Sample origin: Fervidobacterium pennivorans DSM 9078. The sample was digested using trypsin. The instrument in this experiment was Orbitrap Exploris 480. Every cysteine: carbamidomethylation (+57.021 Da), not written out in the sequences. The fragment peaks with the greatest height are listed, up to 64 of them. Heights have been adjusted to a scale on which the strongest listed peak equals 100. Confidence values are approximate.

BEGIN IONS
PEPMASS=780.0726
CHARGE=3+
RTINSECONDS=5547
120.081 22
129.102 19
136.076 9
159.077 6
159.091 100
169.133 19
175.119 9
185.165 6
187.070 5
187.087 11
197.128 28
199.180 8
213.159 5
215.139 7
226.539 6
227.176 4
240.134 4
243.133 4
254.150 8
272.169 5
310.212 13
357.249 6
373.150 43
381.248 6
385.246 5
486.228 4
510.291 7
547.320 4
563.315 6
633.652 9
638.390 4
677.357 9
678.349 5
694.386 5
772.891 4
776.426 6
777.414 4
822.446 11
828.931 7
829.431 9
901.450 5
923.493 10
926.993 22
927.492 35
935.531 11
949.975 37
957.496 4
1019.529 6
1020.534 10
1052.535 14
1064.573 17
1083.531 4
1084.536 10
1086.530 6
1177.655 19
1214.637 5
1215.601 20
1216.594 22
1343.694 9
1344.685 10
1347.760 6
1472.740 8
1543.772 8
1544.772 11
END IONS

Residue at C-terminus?
R, that is, arginine.

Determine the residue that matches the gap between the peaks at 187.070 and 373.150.
The two peaks differ by 186.080; this matches tryptophan (W), residue mass 186.079.

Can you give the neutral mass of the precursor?
2337.196 Da, calculated as (m/z − 1.00728) × 3.

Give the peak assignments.
175.119: y1 +R
563.315: y5
677.357: y6 +N
776.426: y7 +V
923.493: y8 +F
1052.535: y9 +E
1215.601: y10 +Y
1343.694: y11 +K
1472.740: y12 +E
1543.772: y13 +A
828.931: y14++ +I
926.993: y16++ +PV
187.070: b2 +DA
373.150: b3 +W
1544.772: b13-H2O
772.891: b13-H2O++
159.077: a2
169.133: internal-PV-CO
185.165: internal-VI-CO
197.128: internal-PV
213.159: internal-VI
310.212: internal-IPV
381.248: internal-PVIA
510.291: internal-PVIAE
638.390: internal-PVIAEK
120.081: imm(F)
136.076: imm(Y)
159.091: imm(W)
829.431: y14++ M+1
927.492: y16++ M+1
1216.594: y10 M+1

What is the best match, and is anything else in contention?
DAWIPVIAEKYEFVNSTTVR
Reliability: confident

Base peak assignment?
The ion observed at m/z 159.091 is imm(W). It represents the immonium ion of tryptophan.

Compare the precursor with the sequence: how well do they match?
-1.9 ppm, based on a calculated m/z of 780.0741.

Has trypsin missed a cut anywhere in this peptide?
Yes, 1; the enzyme did not cut after K10.

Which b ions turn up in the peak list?
b2 and b3.